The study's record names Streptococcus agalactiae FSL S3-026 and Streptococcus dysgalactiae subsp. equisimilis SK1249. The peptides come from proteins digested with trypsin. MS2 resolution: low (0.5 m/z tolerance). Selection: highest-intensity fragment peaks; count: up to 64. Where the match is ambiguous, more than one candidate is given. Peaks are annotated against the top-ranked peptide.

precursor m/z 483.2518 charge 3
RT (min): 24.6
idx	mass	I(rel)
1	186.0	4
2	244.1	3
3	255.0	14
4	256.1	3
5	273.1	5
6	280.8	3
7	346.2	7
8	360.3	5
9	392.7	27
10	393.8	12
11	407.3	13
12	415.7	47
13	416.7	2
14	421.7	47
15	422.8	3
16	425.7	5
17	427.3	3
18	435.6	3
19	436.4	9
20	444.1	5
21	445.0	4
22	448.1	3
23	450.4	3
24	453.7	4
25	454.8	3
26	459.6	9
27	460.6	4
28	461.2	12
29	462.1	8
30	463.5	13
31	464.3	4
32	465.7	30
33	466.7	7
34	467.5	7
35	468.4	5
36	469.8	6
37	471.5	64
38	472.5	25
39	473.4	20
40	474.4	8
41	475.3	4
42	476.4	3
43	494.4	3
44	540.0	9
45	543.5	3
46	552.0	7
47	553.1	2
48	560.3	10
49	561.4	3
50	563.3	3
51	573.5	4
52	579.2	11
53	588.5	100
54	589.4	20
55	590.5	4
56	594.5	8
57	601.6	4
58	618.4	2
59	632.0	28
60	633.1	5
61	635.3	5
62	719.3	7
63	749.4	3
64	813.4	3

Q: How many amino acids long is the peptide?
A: 14 residues.

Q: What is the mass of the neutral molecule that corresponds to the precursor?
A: The m/z less the proton mass (1.00728), all multiplied by 3, is 1446.734 Da.

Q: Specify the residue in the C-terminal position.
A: R, that is, arginine.

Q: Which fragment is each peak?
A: y3 = 346.2, y4 = 461.2, y5 = 560.3, y8 = 813.4, y8(2+) = 407.3, y9(2+) = 471.5, y10(2+) = 540.0, y11(2+) = 588.5, y11(3+) = 392.7, y12(2+) = 632.0, y12(3+) = 421.7, y13(3+) = 459.6, b2 = 186.0, b3 = 273.1, b6 = 635.3, b3-H2O = 255.0, y5+i = 561.4

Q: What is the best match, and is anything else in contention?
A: ANSPHKPGVVDGNR
Confidence in the match: 0.99

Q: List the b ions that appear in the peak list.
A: b2, b3 and b6.